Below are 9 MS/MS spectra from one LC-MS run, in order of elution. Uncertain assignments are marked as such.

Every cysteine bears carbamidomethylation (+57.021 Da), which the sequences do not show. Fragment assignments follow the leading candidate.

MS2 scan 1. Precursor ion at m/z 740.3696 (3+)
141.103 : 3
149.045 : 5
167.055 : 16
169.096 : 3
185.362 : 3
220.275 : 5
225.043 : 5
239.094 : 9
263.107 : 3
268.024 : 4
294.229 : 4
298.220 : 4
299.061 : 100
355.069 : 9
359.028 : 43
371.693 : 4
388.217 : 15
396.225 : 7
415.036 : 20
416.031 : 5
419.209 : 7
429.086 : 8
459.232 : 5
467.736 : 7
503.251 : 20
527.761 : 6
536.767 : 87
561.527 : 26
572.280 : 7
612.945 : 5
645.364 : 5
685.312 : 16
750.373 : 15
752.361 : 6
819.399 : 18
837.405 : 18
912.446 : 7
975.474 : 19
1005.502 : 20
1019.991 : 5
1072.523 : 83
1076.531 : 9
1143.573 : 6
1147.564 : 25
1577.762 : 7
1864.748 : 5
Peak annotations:
mz,ion
141.103,a2
169.096,b2
371.693,y7-H2O(2+)
388.217,y4
396.225,b4
527.761,y11-H2O(2+)
536.767,y11(2+)
572.280,y12(2+)
645.364,y6
750.373,b7
819.399,b8-H2O
837.405,b8
912.446,y19(2+)
975.474,y10
1005.502,b10
1072.523,y11
1076.531,b11
1143.573,y12
1147.564,b12
Putative peptide: APVQPQ[Deamidated]QSPAAAPGGTDEKPSGK (45%); else APVQPQQ[Deamidated]SPAAAPGGTDEKPSGK (40%); else none of these (15%)
The doubt is over which residue is modified.

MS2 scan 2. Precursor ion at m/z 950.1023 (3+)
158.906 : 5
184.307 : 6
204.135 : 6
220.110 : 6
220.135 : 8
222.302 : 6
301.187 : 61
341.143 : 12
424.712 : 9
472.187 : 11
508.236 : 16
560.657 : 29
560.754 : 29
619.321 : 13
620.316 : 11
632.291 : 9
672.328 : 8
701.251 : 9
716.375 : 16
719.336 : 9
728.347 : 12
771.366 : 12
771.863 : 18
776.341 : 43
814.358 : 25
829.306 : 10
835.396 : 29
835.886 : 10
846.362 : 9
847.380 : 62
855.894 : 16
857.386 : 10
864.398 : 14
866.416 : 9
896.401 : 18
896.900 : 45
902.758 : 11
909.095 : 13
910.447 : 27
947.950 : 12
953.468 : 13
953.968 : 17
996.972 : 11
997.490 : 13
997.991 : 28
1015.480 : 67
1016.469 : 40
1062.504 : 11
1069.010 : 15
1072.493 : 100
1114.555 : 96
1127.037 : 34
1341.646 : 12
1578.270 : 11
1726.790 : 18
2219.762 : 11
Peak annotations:
mz,ion
204.135,y2
301.187,y3
341.143,internal-PEN
508.236,y11(2+)
632.291,y6
776.341,y8
814.358,y17(2+)
847.380,y9
1015.480,y11
1072.493,y12
Putative peptide: [Acetyl]-QKPQMAPPVSDPENSQGPAAGSSDEPGK (90%)

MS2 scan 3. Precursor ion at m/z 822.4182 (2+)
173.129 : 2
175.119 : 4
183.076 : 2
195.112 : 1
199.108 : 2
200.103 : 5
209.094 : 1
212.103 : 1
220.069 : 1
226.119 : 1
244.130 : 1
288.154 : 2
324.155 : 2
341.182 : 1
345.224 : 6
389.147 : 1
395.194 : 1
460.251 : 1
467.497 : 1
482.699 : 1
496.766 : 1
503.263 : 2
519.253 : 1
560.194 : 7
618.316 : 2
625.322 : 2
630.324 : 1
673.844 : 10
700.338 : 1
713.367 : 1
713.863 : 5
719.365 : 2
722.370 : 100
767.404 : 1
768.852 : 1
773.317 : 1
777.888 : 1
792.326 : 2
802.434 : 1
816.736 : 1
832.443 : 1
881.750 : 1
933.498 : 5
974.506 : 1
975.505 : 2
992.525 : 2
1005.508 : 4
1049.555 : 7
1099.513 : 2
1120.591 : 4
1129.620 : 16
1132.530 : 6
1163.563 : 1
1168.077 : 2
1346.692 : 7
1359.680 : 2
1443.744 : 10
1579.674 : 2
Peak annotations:
mz,ion
175.119,y1
183.076,b2-NH3
195.112,internal-PP
200.103,b2
226.119,internal-QP
324.155,internal-PPE
345.224,y3
395.194,internal-PPEA
460.251,y4
496.766,y9(2+)
625.322,y12(2+)
673.844,y13(2+)
713.367,y14-H2O(2+)
713.863,y14-NH3(2+)
722.370,y14(2+)
777.888,y15-NH3(2+)
974.506,y9-H2O
975.505,y9-NH3
992.525,y9
1049.555,y10
1120.591,y11
1346.692,y13
1443.744,y14
Putative peptide: AQPPEAGPQGLHDLGR as its M+1 isotope (90%)

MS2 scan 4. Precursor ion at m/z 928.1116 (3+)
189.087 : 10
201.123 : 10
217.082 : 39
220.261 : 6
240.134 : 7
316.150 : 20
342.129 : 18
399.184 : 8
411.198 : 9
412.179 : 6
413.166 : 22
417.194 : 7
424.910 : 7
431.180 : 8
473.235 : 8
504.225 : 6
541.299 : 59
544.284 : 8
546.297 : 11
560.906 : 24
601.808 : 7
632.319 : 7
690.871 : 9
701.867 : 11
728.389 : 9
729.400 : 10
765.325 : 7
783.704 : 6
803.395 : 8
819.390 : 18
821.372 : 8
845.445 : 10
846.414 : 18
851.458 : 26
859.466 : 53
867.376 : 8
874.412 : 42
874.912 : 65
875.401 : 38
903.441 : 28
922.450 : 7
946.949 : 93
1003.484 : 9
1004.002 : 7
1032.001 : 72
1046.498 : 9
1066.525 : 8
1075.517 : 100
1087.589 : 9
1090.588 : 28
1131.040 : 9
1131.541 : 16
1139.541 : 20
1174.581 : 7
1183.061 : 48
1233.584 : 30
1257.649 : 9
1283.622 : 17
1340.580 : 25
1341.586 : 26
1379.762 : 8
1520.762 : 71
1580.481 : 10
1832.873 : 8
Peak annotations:
mz,ion
189.087,a2
201.123,internal-VT
217.082,b2
316.150,b3
399.184,b4-H2O
417.194,b4
504.225,b5
601.808,y11(2+)
701.867,y13(2+)
846.414,y16(2+)
903.441,y17(2+)
946.949,y18(2+)
1003.484,y19(2+)
1032.001,y20(2+)
1066.525,y21-H2O(2+)
1075.517,y21(2+)
1087.589,y10
1131.040,y22-NH3(2+)
1131.541,y22-NH3(2+) M+1
1139.541,y22(2+)
1183.061,y23(2+)
1233.584,y24(2+)
Putative peptide: SEVTSQSGLSNSSDSLDSSTRPPSVTR as its M+1 isotope (90%)

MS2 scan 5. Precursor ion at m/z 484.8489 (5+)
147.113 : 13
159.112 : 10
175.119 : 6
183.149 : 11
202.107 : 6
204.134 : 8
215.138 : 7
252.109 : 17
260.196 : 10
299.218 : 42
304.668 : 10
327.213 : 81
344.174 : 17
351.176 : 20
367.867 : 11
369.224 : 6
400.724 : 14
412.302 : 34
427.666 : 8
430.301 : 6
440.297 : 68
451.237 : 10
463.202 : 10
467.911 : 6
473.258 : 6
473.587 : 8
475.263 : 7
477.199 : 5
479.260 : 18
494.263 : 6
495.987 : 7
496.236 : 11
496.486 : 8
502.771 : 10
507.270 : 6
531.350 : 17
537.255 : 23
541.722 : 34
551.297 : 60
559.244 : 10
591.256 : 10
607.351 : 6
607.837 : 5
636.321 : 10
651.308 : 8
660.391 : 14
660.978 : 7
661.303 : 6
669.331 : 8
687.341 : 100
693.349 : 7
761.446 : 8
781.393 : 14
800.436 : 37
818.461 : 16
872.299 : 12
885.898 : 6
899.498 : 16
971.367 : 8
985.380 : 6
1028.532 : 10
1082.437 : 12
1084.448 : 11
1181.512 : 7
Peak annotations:
mz,ion
147.113,y1
204.134,y2
299.218,a3
327.213,b3
344.174,y6(2+)
412.302,a4
440.297,b4
475.263,y4
660.978,y17(3+)
669.331,y6-H2O
687.341,y6
885.898,y15(2+)
899.498,y8
1028.532,y9
Putative peptide: RGIIPLDAHCCVEVLPDRDGK (99%)
Probably mixed in: NHVWVGTETGILK (3+, m/z 485.27): b2 252.109, y2 260.196, b3 351.176, y4 430.301, y5 531.350, b4 537.255, b5 636.321, y6 660.391, b6 693.349, y8 818.461

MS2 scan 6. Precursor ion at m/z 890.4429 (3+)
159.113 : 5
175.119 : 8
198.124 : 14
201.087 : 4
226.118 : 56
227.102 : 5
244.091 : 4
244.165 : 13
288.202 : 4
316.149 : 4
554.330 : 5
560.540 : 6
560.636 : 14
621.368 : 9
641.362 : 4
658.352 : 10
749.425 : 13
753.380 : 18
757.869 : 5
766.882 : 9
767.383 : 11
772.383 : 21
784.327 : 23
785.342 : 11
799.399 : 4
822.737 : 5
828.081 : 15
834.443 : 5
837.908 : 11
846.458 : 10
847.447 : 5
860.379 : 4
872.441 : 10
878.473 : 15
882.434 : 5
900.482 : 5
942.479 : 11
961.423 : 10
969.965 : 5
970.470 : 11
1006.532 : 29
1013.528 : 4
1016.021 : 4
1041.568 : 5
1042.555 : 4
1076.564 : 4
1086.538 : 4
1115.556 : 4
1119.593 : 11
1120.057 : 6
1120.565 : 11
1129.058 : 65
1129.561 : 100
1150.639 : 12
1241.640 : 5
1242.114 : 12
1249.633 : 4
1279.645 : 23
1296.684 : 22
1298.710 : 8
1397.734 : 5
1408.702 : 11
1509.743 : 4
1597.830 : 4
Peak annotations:
mz,ion
159.113,a2
244.165,y2
772.383,y7
834.443,y15(2+)
900.482,y8
942.479,y17(2+)
1016.021,y18(2+)
1086.538,y9
1120.057,y20-H2O(2+)
1120.565,y20-NH3(2+)
1129.058,y20(2+)
1129.561,y20(2+) M+1
1242.114,y22(2+)
1279.645,y11-NH3
1296.684,y11
1397.734,y12
Putative peptide: SVPQ[Deamidated]PEFSEAAQTPLWKPQSSEPK (85%); else SVPQPEFSEAAQTPLWKPQSSEPK as its M+1 isotope (5%)
Probably mixed in: VTATECIQEQSFVIR (2+, m/z 890.95): y1 175.119, y2 288.202, y5 621.368, y6 749.425, y7 878.473, y8 1006.532, y12 1509.743

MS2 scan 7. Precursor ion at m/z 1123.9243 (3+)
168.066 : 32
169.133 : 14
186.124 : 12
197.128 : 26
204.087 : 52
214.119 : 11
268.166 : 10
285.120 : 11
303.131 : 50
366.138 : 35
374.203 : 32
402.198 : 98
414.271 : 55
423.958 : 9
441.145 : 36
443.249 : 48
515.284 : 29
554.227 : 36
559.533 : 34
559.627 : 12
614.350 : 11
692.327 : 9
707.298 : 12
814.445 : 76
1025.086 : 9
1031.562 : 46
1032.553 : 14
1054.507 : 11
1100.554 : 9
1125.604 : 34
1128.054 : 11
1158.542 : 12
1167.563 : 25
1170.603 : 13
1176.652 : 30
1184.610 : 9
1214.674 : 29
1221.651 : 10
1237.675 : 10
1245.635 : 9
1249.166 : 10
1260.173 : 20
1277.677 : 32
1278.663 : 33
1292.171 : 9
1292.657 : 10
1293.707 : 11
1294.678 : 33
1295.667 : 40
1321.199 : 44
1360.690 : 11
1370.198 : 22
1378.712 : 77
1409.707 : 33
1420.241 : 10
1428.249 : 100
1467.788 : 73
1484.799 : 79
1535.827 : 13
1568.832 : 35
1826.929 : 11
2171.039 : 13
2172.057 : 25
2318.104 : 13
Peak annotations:
mz,ion
169.133,internal-PV-CO
186.124,internal-NV-CO
197.128,internal-PV
214.119,internal-NV
268.166,internal-PVA
285.120,b3-H2O
303.131,b3
374.203,a4
402.198,b4
414.271,y4
515.284,b5
614.350,b6
1025.086,y20(2+)
1170.603,y11
1249.166,y24(2+)
1277.677,y25(2+)
1292.171,b26-H2O(2+)
1292.657,b26-NH3(2+)
1321.199,y26(2+)
1370.198,y27-NH3(2+)
1378.712,y27(2+)
1428.249,y28(2+)
1467.788,y14
1484.799,y29(2+)
Putative peptide: STNVIVDSGGFDELGGLLKPTVASQN[Deamidated]QNLPVAK (25%); else STNVIVDSGGFDELGGLLKPTVASQNQ[Deamidated]NLPVAK (20%); else STNVIVDSGGFDELGGLLKPTVASQ[Deamidated]NQNLPVAK (20%); else STNVIVDSGGFDELGGLLKPTVASQNQN[Deamidated]LPVAK (20%)
The doubt is over which residue is modified.

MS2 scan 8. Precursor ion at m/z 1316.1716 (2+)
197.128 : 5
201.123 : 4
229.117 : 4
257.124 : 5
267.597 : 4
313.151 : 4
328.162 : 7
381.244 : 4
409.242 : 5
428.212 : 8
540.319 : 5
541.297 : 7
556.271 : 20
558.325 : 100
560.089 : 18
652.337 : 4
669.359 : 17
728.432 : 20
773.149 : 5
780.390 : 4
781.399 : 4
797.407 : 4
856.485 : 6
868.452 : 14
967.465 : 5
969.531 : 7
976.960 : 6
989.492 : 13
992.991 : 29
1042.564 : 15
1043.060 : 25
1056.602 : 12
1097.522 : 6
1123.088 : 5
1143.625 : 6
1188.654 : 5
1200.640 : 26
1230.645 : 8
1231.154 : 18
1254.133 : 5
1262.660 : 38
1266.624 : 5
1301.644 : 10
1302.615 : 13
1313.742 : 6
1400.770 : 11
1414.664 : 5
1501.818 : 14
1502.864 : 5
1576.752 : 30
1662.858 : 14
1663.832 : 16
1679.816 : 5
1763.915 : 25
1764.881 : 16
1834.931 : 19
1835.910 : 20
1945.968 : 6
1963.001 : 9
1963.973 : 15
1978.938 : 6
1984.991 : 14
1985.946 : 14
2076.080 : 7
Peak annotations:
mz,ion
201.123,a2
229.117,b2
313.151,internal-PTN
328.162,internal-AQQ
428.212,b4
540.319,y5-H2O
541.297,y5-NH3
556.271,b5
558.325,y5
652.337,b6-NH3
669.359,b6
728.432,y7
780.390,b7-NH3
781.399,b7-NH3 M+1
797.407,b7
856.485,y8
868.452,b8
1056.602,y10
1143.625,y11
1200.640,y12
1313.742,y13
1400.770,y14
1501.818,y15
Putative peptide: DIAQQLQATCTSLGSSIQGLPTNVK as its M+1 isotope (80%); else DIAQQLQ[Deamidated]ATCTSLGSSIQGLPTNVK (5%)
A deamidated peptide is hard to tell from a heavier isotope of the unmodified one.

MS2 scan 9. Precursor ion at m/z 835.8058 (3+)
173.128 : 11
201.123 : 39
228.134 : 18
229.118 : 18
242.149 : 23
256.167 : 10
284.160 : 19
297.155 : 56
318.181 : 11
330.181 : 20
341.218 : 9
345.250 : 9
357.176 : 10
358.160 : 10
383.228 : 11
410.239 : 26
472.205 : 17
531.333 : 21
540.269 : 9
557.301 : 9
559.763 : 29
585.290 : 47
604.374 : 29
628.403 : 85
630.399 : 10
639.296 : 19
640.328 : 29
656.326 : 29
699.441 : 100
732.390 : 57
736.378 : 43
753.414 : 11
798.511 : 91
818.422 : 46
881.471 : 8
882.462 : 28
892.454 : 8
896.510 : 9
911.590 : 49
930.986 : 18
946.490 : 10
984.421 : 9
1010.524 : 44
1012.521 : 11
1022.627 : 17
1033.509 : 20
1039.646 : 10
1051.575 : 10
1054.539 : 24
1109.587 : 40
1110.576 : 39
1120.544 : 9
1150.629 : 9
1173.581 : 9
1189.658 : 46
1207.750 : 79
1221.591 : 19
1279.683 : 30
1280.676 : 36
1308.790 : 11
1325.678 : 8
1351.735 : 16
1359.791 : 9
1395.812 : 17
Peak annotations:
mz,ion
173.128,y3(2+)
201.123,a2
228.134,internal-NL
229.118,b2
242.149,internal-QL
284.160,internal-PVS
297.155,internal-PAQ
341.218,y7-H2O(2+)
345.250,y3
357.176,internal-LEN
358.160,b3
383.228,internal-PSVV
410.239,internal-PAQL
472.205,b4
585.290,b5
604.374,y12(2+)
628.403,y6
639.296,b6-NH3
656.326,b6
699.441,y7
798.511,y8
892.454,b9-NH3
911.590,y9
1022.627,y10-NH3
1039.646,y10
1109.587,b11
1207.750,y12
1308.790,y13
1395.812,y14
Putative peptide: DLENLAGPVSLSTPAQLVAPSVVVK as its M+1 isotope (90%)

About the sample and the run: The biological source of the sample is Homo sapiens. Recorded for this sample: strain: NB4; material: cells; medium: RPMI-1640; method: label-free nanoLC-MS/MS, Q Exactive, Top10 HCD. Protease for the digest: trypsin. The method of fragmentation was HCD.